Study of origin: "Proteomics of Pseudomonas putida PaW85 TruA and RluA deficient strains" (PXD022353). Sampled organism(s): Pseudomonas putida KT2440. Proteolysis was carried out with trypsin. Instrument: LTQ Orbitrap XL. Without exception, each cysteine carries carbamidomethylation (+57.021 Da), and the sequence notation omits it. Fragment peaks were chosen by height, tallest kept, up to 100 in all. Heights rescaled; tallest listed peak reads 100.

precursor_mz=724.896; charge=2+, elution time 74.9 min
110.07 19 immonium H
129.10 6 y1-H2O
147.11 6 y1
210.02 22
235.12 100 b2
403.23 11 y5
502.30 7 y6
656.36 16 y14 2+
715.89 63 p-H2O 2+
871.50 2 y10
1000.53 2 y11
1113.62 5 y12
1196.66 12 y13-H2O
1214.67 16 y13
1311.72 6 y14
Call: HPTLENGVVVGAGAK
Confidence: 0.99
Also possible: none
Modified residues: none
Elemental formula: C63H105N19O20
Monoisotopic mass: 1447.7783 Da
Explained intensity: 93%
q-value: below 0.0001
Source protein: serine O-acetyltransferase (cysE, Q88PL0)
Protein positions: 117-131
Neutral mass: 1447.777 Da
Order taken from the database: N6-V9, G11-A14